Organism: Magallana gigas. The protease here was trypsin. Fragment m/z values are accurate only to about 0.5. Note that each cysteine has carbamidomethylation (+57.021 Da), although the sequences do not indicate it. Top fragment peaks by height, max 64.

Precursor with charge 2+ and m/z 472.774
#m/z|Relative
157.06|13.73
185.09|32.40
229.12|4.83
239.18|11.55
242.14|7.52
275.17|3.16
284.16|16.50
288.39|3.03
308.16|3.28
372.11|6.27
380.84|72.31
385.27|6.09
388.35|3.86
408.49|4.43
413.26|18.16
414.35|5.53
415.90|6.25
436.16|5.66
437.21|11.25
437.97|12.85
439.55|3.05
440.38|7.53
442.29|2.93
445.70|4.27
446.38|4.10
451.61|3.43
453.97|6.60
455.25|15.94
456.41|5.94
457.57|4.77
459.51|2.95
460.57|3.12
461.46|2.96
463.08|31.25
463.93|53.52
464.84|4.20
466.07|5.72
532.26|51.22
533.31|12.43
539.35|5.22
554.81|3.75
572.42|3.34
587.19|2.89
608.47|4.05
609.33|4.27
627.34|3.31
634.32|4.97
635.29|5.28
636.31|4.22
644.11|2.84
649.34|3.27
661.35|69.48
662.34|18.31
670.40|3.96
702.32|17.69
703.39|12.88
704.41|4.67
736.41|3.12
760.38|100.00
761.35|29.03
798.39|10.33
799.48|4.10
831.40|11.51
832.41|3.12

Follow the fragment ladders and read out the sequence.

From precursor m/z 472.774 and charge 2+, the neutral mass comes to 943.533 Da.

y series, C-terminal residue first, counted from water plus a proton (19.018):
y2 275.17: +256.15 = a gap consistent with K/Q + K/Q
y3 388.35: +113.18 = L/I
y5 532.26: +143.91 = a gap consistent with G + S
y6 661.35: +129.09 = E
y7 760.38: +99.03 = V
y8 831.40: +71.02 = A
From the end of the y ladder to the whole peptide (MH+): 113.14 = L/I

The b series goes from the N-terminus, and its starting value is a proton (1.007):
b2 185.09: +184.08 = a gap consistent with A + L/I, or P + S
b3 284.16: +99.07 = V
b4 413.26: +129.10 = E
b ion 670.40: +257.14 = a gap consistent with A + W, or C(+57.02) + P, or E + K/Q, or R + T
b ion 798.39: +127.99 = K/Q
Spacing between the final b ion and MH+ minus water: 128.14 = K/Q

Sequence with mass gaps: LAVE[143.91]L(K/Q)(K/Q). Read L as L or I.

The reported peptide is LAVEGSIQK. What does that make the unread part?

143.91 Da is GS, whose residues add up to 144.053.
The whole peptide comes to 943.534 Da, against 943.533 measured.

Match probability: 99%
Fragment annotation: {"275.17": "y2", "388.35": "y3", "532.26": "y5", "661.35": "y6", "760.38": "y7", "380.84": "y7^2", "831.40": "y8", "185.09": "b2", "284.16": "b3", "413.26": "b4", "670.40": "b7", "798.39": "b8", "539.35": "b6-H2O", "157.06": "a2", "463.93": "precursor-H2O^2", "414.35": "b4+i", "533.31": "y5+i", "662.34": "y6+i", "761.35": "y7+i", "799.48": "b8+i", "832.41": "y8+i"}